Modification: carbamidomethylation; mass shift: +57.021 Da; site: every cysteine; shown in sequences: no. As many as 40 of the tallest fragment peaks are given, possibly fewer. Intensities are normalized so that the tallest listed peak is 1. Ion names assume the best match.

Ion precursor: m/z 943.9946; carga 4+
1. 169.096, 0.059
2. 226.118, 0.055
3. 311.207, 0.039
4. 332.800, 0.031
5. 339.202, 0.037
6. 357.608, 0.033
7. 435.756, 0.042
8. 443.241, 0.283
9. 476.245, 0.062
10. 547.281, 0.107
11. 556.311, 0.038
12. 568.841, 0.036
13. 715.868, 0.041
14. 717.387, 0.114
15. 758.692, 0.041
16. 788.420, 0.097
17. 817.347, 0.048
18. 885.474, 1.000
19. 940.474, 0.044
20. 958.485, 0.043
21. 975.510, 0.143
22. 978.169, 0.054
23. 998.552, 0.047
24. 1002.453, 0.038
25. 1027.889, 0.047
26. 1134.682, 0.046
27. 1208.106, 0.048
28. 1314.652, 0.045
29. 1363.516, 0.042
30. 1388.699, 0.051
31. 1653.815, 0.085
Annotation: y4 476.245, y5 547.281, y7 717.387, y8 788.420, y9 885.474, y9++ 443.241, y10 998.552, b9 975.510, b26++ 1314.652, b9-NH3 958.485, int. PA 169.096, int. PAG 226.118, int. LPAG 339.202
Rank 1: ITFSGLENLPATGGAVVAINHTSYVDFLPAGLAATER
Certainty: 60%
Lower-ranked matches: something else (confidence 40%)
Neutral mass: 3771.949 Da

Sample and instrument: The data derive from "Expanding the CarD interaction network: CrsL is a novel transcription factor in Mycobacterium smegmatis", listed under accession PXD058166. Sample: Mycolicibacterium smegmatis. Sample details: material: cells; genotype: ApeB-FLAG; treatment: anhydrotetracycline induction; dose: 10 ng/mL anhydrotetracycline; time: stationary phase (24 h); medium: Middlebrook 7H9 with 0.2% glycerol and 0.05% Tween 80; extract: anti-FLAG immunoprecipitation eluate. The digest was prepared with trypsin. Data were collected with HCD fragmentation on Orbitrap Fusion Lumos.